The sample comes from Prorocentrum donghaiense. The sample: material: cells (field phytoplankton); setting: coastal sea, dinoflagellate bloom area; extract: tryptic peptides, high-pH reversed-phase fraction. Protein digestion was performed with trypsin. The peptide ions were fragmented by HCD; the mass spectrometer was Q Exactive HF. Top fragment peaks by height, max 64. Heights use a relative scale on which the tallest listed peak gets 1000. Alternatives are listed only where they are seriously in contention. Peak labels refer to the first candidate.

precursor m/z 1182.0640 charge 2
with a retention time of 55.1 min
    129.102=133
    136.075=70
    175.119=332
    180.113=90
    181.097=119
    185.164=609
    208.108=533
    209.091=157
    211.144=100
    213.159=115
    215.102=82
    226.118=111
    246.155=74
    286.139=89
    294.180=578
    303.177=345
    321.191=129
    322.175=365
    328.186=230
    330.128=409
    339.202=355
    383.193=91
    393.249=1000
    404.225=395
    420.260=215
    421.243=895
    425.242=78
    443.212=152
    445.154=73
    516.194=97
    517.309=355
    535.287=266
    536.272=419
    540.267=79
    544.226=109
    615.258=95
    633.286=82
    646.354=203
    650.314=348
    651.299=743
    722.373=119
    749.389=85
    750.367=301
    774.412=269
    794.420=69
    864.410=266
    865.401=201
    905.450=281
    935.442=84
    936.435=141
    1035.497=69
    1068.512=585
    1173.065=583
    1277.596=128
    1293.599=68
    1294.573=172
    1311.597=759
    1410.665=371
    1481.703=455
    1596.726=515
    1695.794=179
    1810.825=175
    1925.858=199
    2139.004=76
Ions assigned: none made
Putative IDs: unidentified
Measured neutral mass: 2362.113 Da